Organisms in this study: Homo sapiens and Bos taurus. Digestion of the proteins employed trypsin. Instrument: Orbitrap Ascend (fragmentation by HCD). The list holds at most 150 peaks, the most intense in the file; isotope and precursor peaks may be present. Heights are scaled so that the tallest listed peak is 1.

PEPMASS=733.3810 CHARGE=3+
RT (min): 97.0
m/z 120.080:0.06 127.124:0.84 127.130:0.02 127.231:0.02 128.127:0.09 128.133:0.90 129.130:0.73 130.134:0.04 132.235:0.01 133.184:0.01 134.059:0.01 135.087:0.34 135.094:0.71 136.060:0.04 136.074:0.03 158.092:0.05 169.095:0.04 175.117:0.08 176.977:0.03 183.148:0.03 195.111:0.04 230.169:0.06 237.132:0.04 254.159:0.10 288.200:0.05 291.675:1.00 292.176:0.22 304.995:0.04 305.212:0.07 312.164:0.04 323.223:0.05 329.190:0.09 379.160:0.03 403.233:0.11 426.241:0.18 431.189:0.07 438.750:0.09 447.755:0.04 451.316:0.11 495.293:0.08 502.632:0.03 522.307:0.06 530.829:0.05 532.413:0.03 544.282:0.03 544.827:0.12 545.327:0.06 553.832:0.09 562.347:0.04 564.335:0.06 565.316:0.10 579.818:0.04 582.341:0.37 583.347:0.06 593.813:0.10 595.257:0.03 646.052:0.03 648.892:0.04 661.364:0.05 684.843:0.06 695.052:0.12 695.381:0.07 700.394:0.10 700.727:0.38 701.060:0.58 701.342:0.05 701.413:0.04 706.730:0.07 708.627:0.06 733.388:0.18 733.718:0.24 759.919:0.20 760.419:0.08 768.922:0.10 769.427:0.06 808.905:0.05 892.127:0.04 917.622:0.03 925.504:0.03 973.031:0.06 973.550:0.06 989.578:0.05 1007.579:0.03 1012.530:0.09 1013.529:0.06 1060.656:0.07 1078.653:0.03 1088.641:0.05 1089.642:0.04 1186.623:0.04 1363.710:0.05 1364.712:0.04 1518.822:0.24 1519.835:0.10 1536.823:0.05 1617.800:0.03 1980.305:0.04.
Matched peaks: 120.080 immonium F, 127.124 reporter ion, 127.130 reporter ion, 128.127 reporter ion, 128.133 reporter ion, 129.130 reporter ion, 130.134 reporter ion, 158.092 y1-NH3, 169.095 int. PA, 175.117 y1, 254.159 int. PR, 291.675 y5^2+, 292.176 y5^2+ iso1, 305.212 intact tag, 312.164 y3-NH3, 329.190 y3, 403.233 b4-H3PO4^2+, 431.189 int. PAFD, 438.750 b5-H3PO4^2+, 495.293 b6-H3PO4^2+, 544.282 b6^2+, 544.827 b7-H3PO4^2+, 545.327 b7-H3PO4^2+ iso1, 565.316 y5-NH3, 582.341 y5, 583.347 y5 iso1, 593.813 b7^2+, 700.727 prec-H3PO4^3+, 701.060 prec-H3PO4^3+ iso1, 733.388 prec^3+, 733.718 prec^3+ iso1, 759.919 b11-H3PO4^2+, 760.419 b11-H3PO4^2+ iso1, 808.905 b11^2+, 989.578 b6-H3PO4, 1012.530 y9, 1013.529 y9 iso1, 1088.641 b7-H3PO4, 1089.642 b7-H3PO4 iso1, 1186.623 b7, 1518.822 b11-H3PO4, 1519.835 b11-H3PO4 iso1
Candidate peptides:
#1 [TMTpro]-RQFS[Phospho]ALVPAFDPRPGR - 90%
Mods: a TMTpro tag on the N-terminus and phosphorylation on S4 | Elemental formula: C90[13C]7H154N27[15N]2O27P | Calculated monoisotopic mass: 2197.1482 Da | Mass error: -12.3 ppm | Intensity explained: 68% | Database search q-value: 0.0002 | Precursor neutral mass: 2197.121 Da | Order not fixed by the main ion series: R1-L6, P8-D11, P12-R13, P14-G15